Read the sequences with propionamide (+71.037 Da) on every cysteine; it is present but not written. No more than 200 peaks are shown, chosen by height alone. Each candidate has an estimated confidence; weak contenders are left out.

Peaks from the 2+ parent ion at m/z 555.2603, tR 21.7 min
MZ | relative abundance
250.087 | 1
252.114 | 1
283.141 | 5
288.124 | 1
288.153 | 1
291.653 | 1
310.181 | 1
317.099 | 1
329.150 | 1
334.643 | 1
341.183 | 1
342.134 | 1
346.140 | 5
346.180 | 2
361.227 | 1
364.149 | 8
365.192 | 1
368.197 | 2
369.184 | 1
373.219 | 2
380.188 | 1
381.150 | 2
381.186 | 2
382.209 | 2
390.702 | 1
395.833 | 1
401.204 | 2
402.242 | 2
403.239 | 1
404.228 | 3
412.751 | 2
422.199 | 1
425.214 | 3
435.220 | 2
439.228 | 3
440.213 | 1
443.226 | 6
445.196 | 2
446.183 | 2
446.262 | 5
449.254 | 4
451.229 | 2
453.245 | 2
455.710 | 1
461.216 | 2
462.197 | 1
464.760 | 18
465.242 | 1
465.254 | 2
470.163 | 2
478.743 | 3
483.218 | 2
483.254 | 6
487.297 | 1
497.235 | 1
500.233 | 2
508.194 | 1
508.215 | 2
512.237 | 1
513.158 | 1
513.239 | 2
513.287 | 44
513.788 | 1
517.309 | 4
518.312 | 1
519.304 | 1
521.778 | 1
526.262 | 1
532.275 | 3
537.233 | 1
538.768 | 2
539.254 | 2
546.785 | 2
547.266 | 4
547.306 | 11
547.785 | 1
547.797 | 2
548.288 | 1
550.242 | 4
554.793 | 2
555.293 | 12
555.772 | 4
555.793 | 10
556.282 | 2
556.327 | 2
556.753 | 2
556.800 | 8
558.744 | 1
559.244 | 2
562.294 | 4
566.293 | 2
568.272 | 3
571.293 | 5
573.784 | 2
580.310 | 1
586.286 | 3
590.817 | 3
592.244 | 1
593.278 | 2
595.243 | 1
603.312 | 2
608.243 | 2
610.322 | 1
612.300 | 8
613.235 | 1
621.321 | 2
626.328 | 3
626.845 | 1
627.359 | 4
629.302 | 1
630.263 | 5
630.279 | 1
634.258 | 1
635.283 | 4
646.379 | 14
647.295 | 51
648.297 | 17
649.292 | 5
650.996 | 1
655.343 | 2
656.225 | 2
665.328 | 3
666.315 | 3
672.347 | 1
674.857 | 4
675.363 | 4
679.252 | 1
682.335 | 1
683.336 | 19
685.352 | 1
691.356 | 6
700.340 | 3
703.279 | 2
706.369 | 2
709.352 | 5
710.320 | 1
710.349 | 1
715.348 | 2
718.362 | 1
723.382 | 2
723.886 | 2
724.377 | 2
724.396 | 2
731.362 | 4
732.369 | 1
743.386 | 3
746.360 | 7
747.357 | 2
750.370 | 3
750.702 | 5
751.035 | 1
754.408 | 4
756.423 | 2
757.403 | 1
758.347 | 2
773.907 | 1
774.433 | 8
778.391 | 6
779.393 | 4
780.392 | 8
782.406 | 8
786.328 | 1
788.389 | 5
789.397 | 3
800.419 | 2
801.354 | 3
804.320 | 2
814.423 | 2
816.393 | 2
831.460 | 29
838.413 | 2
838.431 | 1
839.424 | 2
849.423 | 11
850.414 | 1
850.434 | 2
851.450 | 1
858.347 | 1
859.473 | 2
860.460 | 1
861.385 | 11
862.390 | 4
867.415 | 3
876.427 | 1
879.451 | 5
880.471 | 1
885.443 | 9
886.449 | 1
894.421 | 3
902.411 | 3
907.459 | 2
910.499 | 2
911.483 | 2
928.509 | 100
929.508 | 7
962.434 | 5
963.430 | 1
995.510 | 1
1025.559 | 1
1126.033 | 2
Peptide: FTDVPSNCR (very likely)
Mods: only the fixed ones
Formula: C46H72N14O16S
Calculated mass: 1108.4971 Da
Precursor error: +8.0 ppm
Bond coverage: 4 of 8
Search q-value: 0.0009
Organism: Homo sapiens
Neutral mass: 1108.506 Da
Residues the ladder does not order: V4-P5, S6-R9
Assigned peaks:
- 346.140: b3-H2O
- 364.149: b3
- 445.196: y3-H2O
- 446.183: y3-NH3
- 550.242: y4
- 630.263: y5-NH3
- 746.360: y6
- 747.357: y6 isotope
- 861.385: y7
- 862.390: y7 isotope
- 962.434: y8
- 963.430: y8 isotope

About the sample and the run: This one is from Homo sapiens. The sample: material: cerebral cortex; clinical group: chronic traumatic encephalopathy; extract: sarkosyl-insoluble fraction. The proteins underwent trypsin digestion. MS instrument: timsTOF Pro.